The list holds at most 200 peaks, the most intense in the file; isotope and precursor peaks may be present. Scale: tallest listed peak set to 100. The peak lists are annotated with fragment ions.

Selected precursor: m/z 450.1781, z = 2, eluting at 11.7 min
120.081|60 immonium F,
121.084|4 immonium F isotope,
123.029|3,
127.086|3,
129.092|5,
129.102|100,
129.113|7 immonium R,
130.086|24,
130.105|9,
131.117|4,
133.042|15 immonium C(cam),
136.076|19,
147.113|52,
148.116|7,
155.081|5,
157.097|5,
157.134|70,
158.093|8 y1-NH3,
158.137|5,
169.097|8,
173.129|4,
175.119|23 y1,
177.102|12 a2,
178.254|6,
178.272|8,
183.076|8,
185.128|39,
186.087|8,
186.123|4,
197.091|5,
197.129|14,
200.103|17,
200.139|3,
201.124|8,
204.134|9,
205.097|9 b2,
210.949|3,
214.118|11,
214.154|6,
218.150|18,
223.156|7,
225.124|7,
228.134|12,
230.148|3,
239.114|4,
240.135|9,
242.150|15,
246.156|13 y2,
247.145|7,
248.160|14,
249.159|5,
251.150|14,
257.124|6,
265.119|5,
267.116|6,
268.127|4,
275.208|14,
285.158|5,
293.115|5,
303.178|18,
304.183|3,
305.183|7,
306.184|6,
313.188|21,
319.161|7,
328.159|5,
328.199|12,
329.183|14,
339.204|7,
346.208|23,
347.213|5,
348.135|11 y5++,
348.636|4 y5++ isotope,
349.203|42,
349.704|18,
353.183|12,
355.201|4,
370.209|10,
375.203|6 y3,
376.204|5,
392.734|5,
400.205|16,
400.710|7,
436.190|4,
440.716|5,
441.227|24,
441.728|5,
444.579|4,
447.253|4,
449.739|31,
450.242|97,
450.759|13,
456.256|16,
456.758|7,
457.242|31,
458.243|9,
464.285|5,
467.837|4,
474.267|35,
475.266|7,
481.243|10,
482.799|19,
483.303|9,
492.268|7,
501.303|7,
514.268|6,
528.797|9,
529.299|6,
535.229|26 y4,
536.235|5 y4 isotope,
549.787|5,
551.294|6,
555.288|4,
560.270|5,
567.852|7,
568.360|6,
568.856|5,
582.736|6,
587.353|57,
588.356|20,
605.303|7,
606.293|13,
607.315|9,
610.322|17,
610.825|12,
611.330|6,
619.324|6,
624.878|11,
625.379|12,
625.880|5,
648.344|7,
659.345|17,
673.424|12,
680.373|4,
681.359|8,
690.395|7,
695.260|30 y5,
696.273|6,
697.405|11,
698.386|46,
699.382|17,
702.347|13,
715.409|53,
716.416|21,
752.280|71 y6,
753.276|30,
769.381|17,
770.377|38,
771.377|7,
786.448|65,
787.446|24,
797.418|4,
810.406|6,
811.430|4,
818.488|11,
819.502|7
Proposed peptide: FGC[Carbamidomethyl]C[Carbamidomethyl]EAR
ID confidence: 99%
Modified residues: carbamidomethylation on C3 and carbamidomethylation on C4 | Share of listed intensity explained: 14% | Protein: Tubulointerstitial nephritis antigen-like (Tinag, Q9WUR0) | Position in protein: 59-65 | Organism: Mus musculus
Probably co-isolated: LAQIQQAK/2 at m/z 450.27, with y1 147.11, b2 185.13, y2 218.15, b3 313.19, y3 346.21, y4 474.27, y5 587.35, y6 715.41, y7 786.45

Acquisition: The sample under study is from Mus musculus. The study profiles the protein composition of 80S monosomes purified from nine adult mouse tissues to look for tissue-specific ribosome heterogeneity. It also profiles testes at 1, 2, 3 and 4 weeks after birth to follow ribosome composition during testis development. Recorded for this sample: material: kidney; time: adult; extract: 80S ribosome (monosome) proteins. The peptides result from digestion with trypsin. Precursors were fragmented using HCD; instrument: Orbitrap Fusion Lumos.